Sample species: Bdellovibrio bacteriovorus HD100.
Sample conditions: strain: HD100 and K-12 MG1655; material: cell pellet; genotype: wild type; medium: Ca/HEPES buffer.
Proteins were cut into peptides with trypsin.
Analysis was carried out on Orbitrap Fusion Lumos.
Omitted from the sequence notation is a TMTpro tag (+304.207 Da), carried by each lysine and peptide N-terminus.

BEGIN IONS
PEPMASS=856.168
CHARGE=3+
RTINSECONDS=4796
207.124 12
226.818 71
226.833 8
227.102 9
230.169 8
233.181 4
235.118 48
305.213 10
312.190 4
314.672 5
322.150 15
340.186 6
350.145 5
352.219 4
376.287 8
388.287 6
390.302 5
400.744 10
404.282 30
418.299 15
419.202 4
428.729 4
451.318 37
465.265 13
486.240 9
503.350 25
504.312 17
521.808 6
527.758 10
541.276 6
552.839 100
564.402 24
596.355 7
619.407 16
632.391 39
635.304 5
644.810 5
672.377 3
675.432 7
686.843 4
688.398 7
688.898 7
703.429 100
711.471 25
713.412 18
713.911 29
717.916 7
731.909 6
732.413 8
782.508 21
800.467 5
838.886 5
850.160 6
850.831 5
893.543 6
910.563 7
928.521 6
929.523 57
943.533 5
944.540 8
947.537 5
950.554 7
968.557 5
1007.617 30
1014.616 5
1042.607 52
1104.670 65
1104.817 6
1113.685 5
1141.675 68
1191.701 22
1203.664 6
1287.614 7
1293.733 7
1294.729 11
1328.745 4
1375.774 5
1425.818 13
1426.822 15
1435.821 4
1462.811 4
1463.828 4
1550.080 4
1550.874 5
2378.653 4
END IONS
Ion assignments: 451.318 = y1 +K | 564.402 = y2 +L | 711.471 = y3 +F | 782.508 = y4 +A | 910.563 = y5 +Q | 1007.617 = y6 +P | 504.312 = y6++ | 1104.670 = y7 +P | 552.839 = y7++ | 1191.701 = y8 +S | 596.355 = y8++ | 1425.818 = y10 +PH | 713.412 = y10++ | 404.282 = b1 +V | 503.350 = b2 +V | 632.391 = b3 +E | 703.429 = b4 +A | 929.523 = b6 +PE | 1042.607 = b7 +L | 1141.675 = b8 +V | 1375.774 = b10 +PH | 688.398 = b10++ | 1462.811 = b11 +S | 731.909 = b11++ | 928.521 = b15++ | 893.543 = y5-NH3 | 376.287 = a1 | 675.432 = a4 | 1014.616 = a7 | 1113.685 = a8 | 850.160 = p-H2O+++ | 207.124 = int PH-CO | 227.102 = int PE | 235.118 = int PH | 322.150 = int PHS | 340.186 = int PEL | 419.202 = int PHSP | 541.276 = int PPQAF | 305.213 = cleaved tag | 688.898 = b10++ isotope | 713.911 = y10++ isotope | 732.413 = b11++ isotope | 1426.822 = y10 isotope
Peptide call: VVEAPELVPHSPPQAFLK (confidence 0.99)
Elemental formula: C108[13C]14H194N24[15N]4O31
Theoretical neutral mass: 2565.4816 Da
Share of listed intensity explained: 75%
Bond coverage: 15 of 17
From protein: Phosphohistidine phosphatase (sixA, Q6MP54)
Precursor neutral mass: 2565.482 Da